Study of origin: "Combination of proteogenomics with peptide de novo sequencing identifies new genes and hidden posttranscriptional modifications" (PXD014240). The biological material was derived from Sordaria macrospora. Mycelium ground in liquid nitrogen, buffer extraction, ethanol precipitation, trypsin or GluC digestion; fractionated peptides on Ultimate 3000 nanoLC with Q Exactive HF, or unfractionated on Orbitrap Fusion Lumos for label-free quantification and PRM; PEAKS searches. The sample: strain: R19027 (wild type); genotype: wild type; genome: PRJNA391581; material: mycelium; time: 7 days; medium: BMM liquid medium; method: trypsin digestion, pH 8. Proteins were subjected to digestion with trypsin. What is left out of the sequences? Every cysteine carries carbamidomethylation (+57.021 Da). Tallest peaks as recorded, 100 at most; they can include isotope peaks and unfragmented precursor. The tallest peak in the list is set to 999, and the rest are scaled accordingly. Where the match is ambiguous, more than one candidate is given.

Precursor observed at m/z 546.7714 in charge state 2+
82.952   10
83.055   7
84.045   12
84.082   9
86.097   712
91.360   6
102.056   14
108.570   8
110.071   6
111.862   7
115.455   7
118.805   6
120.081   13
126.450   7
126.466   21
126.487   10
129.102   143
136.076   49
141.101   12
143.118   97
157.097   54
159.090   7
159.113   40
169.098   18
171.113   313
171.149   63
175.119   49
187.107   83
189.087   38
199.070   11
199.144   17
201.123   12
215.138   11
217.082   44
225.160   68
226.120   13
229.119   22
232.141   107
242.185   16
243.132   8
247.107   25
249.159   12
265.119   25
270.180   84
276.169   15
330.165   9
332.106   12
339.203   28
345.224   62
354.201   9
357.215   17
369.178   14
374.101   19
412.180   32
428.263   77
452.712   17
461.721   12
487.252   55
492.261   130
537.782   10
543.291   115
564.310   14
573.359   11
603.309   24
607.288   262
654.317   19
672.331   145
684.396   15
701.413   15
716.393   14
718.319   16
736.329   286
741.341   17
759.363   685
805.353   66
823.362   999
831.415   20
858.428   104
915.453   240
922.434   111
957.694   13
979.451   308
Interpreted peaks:
y1 175.119
y2 232.141
y3 345.224
y4 492.261
y5 607.288
y6 736.329
y7 823.362
y7++ 412.180
y8 922.434
y8++ 461.721
y9 979.451
b2 171.113
b3 270.180
b4 357.215
y4-CH4SO 428.263
y5-CH4SO 543.291
y6-CH4SO 672.331
y6-H2O 718.319
y7-CH4SO 759.363
y7-H2O 805.353
y8-CH4SO 858.428
y8-H2O++ 452.712
y9-CH4SO 915.453
b4-H2O 339.203
a2 143.118
a3 242.185
int GV-CO 129.102
int GV 157.097
int VS-CO 159.113
int VS-H2O 169.098
int VS 187.107
int SE-CO 189.087
int SE-H2O 199.070
int SE 217.082
imm(E-H2O) 84.045
imm(L/I) 86.097
imm(E) 102.056
Proposed sequence: LGVSEDM[Oxidation]LGR (confident)
PTMs: oxidation on M7 | Intensity explained: 88% | Bonds covered: 9 of 9 | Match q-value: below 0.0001 | Order not shown by the fragments: none